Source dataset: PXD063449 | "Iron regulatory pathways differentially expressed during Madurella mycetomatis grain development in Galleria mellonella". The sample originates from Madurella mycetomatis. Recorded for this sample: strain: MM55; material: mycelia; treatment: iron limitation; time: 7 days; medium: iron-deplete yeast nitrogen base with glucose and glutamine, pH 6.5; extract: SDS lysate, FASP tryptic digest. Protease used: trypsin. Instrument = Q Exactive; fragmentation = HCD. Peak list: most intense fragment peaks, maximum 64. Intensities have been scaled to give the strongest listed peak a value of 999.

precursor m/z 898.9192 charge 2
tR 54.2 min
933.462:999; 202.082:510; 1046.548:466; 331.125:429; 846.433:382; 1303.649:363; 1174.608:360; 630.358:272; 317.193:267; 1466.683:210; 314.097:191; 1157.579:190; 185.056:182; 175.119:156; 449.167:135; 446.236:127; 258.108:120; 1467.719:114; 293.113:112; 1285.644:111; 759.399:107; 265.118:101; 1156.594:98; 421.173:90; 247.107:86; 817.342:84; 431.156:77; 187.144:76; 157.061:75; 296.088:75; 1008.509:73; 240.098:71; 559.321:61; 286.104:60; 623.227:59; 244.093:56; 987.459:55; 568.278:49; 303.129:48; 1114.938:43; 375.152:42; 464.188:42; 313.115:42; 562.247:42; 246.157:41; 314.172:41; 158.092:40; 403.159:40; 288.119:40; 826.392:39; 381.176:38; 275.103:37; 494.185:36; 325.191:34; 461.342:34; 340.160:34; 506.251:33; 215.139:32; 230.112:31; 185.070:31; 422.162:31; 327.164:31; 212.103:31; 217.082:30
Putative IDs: {"SNEYEQLSSEALEAAR": "almost certain"}
PTMs: none | Formula: C74H117N21O31 | Error: +0.8 ppm | Bond coverage: 14 of 15 | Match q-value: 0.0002 | Protein's organism: Madurella mycetomatis | Residues whose order the peaks leave open: S1-N2
Labelled peaks: 933.462 = y9; 202.082 = b2; 1046.548 = y10; 331.125 = b3; 846.433 = y8; 1303.649 = y12; 1174.608 = y11; 630.358 = y6; 317.193 = y3; 314.097 = b3-NH3; 1157.579 = y11-NH3; 185.056 = b2-NH3; 175.119 = y1; 446.236 = y4; 258.108 = internal-EQ; 293.113 = internal-EY; 1285.644 = y12-H2O; 759.399 = y7; 265.118 = internal-EY-CO; 1156.594 = y11-H2O; 421.173 = internal-YEQ; 240.098 = internal-EQ-H2O; 559.321 = y5; 623.227 = b5; 244.093 = internal-NE; 303.129 = a3; 375.152 = internal-SSEA; 313.115 = b3-H2O; 246.157 = y2; 314.172 = internal-EAL; 158.092 = y1-NH3; 403.159 = internal-YEQ-H2O; 288.119 = internal-SEA; 275.103 = internal-EY-H2O; 494.185 = b4; 230.112 = internal-EQ-CO; 217.082 = internal-SE